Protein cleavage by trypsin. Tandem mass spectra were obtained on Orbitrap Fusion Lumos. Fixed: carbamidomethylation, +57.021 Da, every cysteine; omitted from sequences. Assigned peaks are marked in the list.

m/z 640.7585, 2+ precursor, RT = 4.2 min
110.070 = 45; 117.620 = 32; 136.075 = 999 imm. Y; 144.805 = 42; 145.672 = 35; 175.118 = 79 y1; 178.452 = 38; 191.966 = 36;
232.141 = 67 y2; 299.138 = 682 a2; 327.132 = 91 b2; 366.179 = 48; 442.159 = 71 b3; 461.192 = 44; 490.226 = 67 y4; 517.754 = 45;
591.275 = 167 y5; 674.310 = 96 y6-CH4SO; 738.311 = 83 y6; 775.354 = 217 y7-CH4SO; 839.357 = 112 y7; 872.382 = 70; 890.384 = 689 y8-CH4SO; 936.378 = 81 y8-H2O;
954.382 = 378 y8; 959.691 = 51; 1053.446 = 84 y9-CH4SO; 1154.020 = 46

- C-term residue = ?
  R, arginine.

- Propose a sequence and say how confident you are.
  YYDTM[Oxidation]TEEGR
Est. probability: 0.99

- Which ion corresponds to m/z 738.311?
  m/z 738.311 is labelled y6, which refers to the last 6 residues (MTEEGR), charge 1+.

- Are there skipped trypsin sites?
  None were missed.